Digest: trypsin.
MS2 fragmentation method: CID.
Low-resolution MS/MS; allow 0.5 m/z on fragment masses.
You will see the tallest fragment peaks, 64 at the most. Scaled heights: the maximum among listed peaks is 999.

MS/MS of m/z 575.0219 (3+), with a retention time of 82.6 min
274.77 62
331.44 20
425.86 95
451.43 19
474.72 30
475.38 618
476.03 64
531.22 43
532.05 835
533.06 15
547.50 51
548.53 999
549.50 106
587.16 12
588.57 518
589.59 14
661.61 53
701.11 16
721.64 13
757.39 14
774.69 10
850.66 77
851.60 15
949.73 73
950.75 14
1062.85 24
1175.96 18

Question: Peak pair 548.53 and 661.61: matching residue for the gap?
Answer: The gap comes to 113.08. The residue that fits is leucine or isoleucine (L/I), residue mass 113.08.

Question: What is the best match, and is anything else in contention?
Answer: (tmtpro)-STEVEVLLPK(tmtpro)
Confidence in the match: very strong

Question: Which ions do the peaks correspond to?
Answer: y2++ (274.77), y3++ (331.44), b5++ (425.86), b6++ (475.38), b7++ (532.05), y2+ (548.53), y2+ isotope (549.50), b8++ (588.57), y3+ (661.61), b4+ (721.64), y4+ (774.69), b5+ (850.66), b5+ isotope (851.60), b6+ (949.73), b6+ isotope (950.75), b7+ (1062.85), b8+ (1175.96)

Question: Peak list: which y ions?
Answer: y2, y3 and y4.

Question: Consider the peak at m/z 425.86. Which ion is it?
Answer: The ion b5++ accounts for m/z 425.86: the first 5 residues (STEVE), charge 2+.

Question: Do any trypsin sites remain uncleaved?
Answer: Zero.

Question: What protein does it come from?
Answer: Serpin B9 (SERPINB9, P50453), residues 262 to 271.